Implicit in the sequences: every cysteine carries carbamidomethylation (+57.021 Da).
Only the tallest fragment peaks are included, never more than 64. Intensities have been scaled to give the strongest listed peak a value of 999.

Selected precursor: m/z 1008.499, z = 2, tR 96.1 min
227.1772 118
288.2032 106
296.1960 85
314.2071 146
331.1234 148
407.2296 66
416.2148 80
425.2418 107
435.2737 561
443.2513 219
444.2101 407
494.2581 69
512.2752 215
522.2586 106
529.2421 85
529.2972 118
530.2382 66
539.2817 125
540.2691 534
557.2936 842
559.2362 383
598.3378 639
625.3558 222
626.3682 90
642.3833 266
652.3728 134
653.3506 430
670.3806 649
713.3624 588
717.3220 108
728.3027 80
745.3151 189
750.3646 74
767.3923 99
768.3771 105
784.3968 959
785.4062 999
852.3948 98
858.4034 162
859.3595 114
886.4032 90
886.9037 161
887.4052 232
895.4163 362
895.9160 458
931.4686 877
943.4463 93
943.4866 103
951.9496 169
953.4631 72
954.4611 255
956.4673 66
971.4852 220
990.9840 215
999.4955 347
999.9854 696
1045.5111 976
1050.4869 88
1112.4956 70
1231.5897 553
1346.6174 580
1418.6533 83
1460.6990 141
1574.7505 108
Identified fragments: b2 227.1772 | y2 288.2032 | b3-H2O 296.1960 | b3 314.2071 | internal SEN 331.1234 | b4-H2O 425.2418 | y3 435.2737 | b4 443.2513 | internal ISEN 444.2101 | internal NLDW 529.2421 | a5 529.2972 | b5-H2O 539.2817 | b5-NH3 540.2691 | b5 557.2936 | y4 598.3378 | a6 642.3833 | b6-H2O 652.3728 | b6-NH3 653.3506 | b6 670.3806 | y5 713.3624 | b7-H2O 767.3923 | b7-NH3 768.3771 | y6 784.3968 | b7 785.4062 | y14-H2O 2+ 886.4032 | y14-NH3 2+ 886.9037 | y14-NH3 2+ isotope 887.4052 | y14 2+ 895.4163 | y14 2+ isotope 895.9160 | y7 931.4686 | y15-NH3 2+ 943.4463 | a8 943.4866 | y15 2+ 951.9496 | b8-H2O 953.4631 | b8-NH3 954.4611 | b8 971.4852 | prec-H2O 2+ 999.4955 | prec-NH3 2+ 999.9854 | y8 1045.5111 | y9 1231.5897 | y10 1346.6174 | b12 1418.6533
Best match: LISENLDWNFADYFLR - confident
Mods: none; Elemental formula: C95H134N22O27; Calculated mass: 2014.9789 Da; Share of listed intensity explained: 84%; Bond coverage: 14 of 15; Precursor neutral mass: 2014.983 Da; Residues the ladder does not order: L15-R16

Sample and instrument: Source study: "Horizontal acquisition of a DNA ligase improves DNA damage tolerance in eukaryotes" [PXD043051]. The biological source of the sample is Adineta vaga. Conditions of this sample: material: whole animal soluble protein extract. Peptides were generated by digestion with trypsin. Instrument: timsTOF Pro.